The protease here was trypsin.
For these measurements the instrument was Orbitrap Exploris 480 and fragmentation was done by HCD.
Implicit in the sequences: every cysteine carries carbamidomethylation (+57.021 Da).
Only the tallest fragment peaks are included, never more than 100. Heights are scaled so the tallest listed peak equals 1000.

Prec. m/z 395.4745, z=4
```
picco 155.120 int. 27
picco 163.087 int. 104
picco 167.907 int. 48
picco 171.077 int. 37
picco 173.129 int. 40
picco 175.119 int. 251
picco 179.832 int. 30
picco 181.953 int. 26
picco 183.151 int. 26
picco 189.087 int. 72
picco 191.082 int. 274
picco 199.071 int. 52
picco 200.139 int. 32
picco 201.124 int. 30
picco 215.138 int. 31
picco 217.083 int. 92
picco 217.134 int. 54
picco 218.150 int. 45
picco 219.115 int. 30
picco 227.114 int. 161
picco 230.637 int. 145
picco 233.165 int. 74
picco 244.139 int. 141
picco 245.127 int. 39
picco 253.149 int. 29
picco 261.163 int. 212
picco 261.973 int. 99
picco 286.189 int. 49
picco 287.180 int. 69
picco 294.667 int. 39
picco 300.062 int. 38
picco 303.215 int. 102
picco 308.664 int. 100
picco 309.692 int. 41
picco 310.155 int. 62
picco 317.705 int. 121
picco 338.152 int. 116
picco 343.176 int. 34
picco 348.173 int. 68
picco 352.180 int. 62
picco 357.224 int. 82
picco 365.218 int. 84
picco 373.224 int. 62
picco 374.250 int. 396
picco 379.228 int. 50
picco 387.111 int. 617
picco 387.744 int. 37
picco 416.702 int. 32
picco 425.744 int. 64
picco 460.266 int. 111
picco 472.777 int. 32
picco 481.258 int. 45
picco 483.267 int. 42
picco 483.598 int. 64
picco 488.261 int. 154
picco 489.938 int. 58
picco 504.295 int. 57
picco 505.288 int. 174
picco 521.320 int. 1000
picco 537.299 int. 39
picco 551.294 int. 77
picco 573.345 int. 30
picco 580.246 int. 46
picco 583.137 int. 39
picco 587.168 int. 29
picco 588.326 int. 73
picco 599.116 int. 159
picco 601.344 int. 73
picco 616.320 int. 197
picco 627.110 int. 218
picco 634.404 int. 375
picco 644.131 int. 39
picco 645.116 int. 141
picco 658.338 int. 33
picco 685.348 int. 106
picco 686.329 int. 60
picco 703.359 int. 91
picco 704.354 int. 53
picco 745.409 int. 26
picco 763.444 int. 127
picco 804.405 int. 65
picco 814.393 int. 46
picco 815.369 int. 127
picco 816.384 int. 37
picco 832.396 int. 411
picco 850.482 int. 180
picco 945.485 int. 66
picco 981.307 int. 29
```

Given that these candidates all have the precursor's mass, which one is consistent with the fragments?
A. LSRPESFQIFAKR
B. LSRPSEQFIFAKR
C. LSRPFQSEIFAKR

Choice C (LSRPFQSEIFAKR).

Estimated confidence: 99%
Peak annotations: {"173.129": "a2", "175.119": "y1", "201.124": "b2", "261.163": "y4^2", "286.189": "y2-17", "303.215": "y2", "317.705": "y5^2", "357.224": "b3", "373.224": "y6-18^2", "374.250": "y3", "425.744": "y7^2", "460.266": "y11^3", "481.258": "y8-17^2", "488.261": "internal SRPF", "504.295": "y4-17", "521.320": "y4", "601.344": "b5", "634.404": "y5", "763.444": "y6", "850.482": "y7", "945.485": "b8"}